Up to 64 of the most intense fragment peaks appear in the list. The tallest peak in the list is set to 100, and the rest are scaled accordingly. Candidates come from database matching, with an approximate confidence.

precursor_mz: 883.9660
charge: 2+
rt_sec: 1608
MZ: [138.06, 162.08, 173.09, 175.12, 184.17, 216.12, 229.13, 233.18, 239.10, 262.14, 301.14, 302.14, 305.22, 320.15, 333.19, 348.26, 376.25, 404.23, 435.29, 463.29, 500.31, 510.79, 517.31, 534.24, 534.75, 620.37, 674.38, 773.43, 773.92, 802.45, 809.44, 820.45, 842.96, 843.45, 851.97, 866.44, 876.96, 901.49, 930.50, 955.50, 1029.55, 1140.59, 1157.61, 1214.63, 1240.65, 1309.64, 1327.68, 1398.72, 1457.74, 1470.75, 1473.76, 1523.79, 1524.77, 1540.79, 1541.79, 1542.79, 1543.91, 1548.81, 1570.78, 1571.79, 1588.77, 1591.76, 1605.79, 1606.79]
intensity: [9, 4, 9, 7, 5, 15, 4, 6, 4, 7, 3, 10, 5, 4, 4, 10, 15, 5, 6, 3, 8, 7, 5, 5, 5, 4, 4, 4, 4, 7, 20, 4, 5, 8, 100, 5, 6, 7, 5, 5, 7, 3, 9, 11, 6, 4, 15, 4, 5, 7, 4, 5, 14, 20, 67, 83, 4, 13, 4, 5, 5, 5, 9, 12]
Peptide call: [TMTpro]-ASM[Oxidation]QQQQQLASAR [very likely]
Calculated mass: 1765.9066 Da
Share of listed intensity explained: 35%
Bond coverage: 10 of 12
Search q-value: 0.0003
Taxon: Mus musculus
Measured neutral mass: 1765.917 Da
What each peak is:
851.97 prec-64^2
1327.68 y12-64
376.25 b1
348.26 a1
1157.61 y10
901.49 y8
1029.55 y9
802.45 b5-64
175.12 y1
1240.65 y11-64
435.29 a2
866.44 b5
517.31 y5
404.23 y4
305.22 intact tag
930.50 b6-64
333.19 y3
773.43 y7
229.13 y2-17
674.38 b4-64
463.29 b2
1140.59 y10-17

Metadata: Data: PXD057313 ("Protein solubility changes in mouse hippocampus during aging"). Sample origin: Mus musculus. The study examines how protein solubility changes in the mouse hippocampus during aging, profiling soluble and insoluble protein fractions. Samples from different ages and fractions were labelled with 18-plex TMT, pooled, and fractionated by basic pH reverse phase chromatography, so each run holds all conditions. Sample details: run type: fraction series; material: hippocampus; fraction: 27. The digesting enzyme was trypsin. Data were collected with HCD fragmentation on Orbitrap Exploris 480.